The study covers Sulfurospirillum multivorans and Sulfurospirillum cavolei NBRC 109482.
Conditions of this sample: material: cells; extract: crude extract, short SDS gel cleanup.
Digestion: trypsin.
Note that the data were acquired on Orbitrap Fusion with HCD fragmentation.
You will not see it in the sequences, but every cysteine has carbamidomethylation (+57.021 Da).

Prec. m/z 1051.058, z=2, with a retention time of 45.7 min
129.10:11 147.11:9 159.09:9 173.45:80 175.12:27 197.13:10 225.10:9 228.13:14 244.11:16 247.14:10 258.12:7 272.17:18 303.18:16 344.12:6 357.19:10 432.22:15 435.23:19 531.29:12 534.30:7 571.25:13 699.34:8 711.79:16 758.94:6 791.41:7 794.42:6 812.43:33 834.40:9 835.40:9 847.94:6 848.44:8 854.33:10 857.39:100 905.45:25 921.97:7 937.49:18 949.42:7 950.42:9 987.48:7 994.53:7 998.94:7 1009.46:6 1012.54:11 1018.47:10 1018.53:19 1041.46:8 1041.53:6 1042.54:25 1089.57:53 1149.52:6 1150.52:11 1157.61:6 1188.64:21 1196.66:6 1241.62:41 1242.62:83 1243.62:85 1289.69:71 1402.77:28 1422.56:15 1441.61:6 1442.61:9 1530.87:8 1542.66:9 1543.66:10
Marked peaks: y(1) = 175.12 | y(2) = 272.17 | y(3) = 435.23 | y(4) = 534.30 | y(6) = 791.41 | y(7) = 905.45 | y(8) = 1018.53 | y(9) = 1089.57 | y(10) = 1188.64 | y(11) = 1289.69 | y(12) = 1402.77 | y(13) = 1530.87 | y(16)^2 = 937.49 | b(2) = 228.13 | b(5) = 571.25 | b(6) = 699.34 | b(7) = 812.43 | b(9) = 1012.54 | b(11) = 1196.66 | b(7)-H2O = 794.42 | b(9)-H2O = 994.53 | prec-NH3^2 = 1042.54 | int(NND) = 344.12
Top hit: VQNNDKITVAINQEVYPR
Certainty: very strong, 99%
Other candidates: none close
PTMs: none; Backbone bonds with an ion: 13 of 17; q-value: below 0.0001; Organism: Sulfurospirillum multivorans